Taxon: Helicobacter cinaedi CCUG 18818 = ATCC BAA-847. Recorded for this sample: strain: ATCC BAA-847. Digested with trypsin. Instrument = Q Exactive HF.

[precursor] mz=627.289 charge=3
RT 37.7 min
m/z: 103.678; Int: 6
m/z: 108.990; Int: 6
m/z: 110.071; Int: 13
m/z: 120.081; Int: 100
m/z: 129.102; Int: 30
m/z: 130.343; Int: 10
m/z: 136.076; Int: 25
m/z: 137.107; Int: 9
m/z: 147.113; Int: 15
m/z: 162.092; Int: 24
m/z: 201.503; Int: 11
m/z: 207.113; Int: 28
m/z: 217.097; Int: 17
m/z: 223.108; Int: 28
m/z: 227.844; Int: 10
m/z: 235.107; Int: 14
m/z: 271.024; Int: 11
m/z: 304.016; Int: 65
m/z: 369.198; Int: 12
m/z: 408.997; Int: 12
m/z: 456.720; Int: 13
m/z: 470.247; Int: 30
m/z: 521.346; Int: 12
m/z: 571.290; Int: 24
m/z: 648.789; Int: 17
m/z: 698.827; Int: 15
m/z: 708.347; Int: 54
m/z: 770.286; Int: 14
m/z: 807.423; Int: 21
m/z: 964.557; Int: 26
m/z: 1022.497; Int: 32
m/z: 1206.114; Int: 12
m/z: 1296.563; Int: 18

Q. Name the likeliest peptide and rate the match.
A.
* FSSYVNC[Carbamidomethyl]NTVHTTHGR (confidence 99%)

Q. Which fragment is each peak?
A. imm(F) at 120.081, y6 at 708.347, y9 at 1022.497, y4 at 470.247, a2 at 207.113, imm(Y) at 136.076, y5 at 571.290, y7 at 807.423, y11 at 1296.563, y11^2+ at 648.789, b2-H2O at 217.097, b2 at 235.107, imm(H) at 110.071, y3 at 369.198

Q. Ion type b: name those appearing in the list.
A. b2.

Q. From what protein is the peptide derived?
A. 2-oxoglutarate-acceptor oxidoreductase subunit OorB (oorB, A0ABN0B8A6), residues 57 to 72.

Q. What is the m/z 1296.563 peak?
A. For m/z 1296.563, the assignment is y11: the last 11 residues (NCNTVHTTHGR), charge 1+.

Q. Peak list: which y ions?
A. y3, y4, y5, y6, y7, y9 and y11.